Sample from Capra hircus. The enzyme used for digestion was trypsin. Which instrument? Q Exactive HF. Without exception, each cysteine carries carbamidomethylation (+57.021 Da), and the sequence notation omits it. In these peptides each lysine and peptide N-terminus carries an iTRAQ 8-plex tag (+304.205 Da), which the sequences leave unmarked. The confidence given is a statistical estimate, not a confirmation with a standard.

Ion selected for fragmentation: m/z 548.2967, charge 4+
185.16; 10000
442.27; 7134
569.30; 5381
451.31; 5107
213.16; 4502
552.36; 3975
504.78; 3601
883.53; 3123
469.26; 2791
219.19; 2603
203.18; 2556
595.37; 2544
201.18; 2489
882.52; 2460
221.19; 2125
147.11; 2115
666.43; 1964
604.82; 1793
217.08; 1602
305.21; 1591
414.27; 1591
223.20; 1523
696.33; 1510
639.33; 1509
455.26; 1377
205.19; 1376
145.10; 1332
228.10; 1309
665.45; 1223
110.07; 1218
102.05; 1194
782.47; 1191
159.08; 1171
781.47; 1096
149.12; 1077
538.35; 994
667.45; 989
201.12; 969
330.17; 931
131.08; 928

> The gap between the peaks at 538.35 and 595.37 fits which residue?
The peaks are 57.02 apart, matching glycine (G) with residue mass 57.02.

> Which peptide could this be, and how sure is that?
HPPPGFAEASASAAGSK
P(correct): 99%

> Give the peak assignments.
m/z 442.27: b1
m/z 569.30: b8^2
m/z 451.31: y1
m/z 504.78: b7^2
m/z 469.26: b6^2
m/z 595.37: y3
m/z 604.82: b9^2
m/z 414.27: a1
m/z 639.33: b10-H2O^2
m/z 110.07: H immonium
m/z 102.05: E immonium
m/z 538.35: y2

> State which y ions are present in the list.
y1, y2 and y3.

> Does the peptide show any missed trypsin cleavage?
No.

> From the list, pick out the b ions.
b1, b6, b7, b8 and b9.

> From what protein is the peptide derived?
p125 (A0A8C2S8A2), residues 486 to 502; the same sequence is also encoded elsewhere (other genes: 1).